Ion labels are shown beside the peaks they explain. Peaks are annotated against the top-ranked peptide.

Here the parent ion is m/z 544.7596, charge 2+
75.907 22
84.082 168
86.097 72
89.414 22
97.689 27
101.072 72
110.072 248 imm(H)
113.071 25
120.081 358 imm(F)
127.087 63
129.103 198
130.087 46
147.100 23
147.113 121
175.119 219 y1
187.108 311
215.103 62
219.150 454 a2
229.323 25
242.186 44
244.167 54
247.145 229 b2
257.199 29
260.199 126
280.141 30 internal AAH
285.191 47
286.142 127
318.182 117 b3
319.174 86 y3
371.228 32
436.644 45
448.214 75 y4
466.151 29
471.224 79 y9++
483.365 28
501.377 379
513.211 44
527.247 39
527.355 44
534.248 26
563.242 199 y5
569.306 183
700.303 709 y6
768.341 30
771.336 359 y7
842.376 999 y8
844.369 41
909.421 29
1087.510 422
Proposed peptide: FVAAHDESGR
Assignment confidence: very high
PTMs: none
Molecular formula: C46H69N15O16
Error: -0.0 ppm
Explained intensity: 58%
Cleavages seen: 8 of 9
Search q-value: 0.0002
Source protein: DJ-1/PfpI family protein (HWQ14_13695, A0A7H8UFD5)
Residues: 88-97
Species: Enterobacter cloacae
Precursor neutral mass: 1087.505 Da
Stretches of unproven order: S8-G9

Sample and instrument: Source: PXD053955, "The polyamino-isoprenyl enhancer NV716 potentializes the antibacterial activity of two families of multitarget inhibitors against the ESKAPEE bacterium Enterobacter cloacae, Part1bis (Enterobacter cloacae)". The sample was prepared from Enterobacter cloacae. The study tests whether the membrane-permeabilizing enhancer NV716 lets oxadiazolone (OX) and cyclipostin/cyclophostin (CyC) inhibitors act on Enterobacter cloacae. It identifies their protein targets by click-chemistry activity-based protein profiling. Cultures were treated with alkyne probes iBPyneOX or CyC32yne plus NV716, or DMSO plus NV716 as the control. Biotin-clicked proteins were enriched on streptavidin and compared by label-free quantification. The sample: strain: ATCC 23355; material: cell lysate; extract: streptavidin enrichment of click-labelled proteins. The proteins underwent trypsin digestion. The instrument was Q Exactive Plus. Fragments with a clear isotope pattern were recalculated as singly charged ions.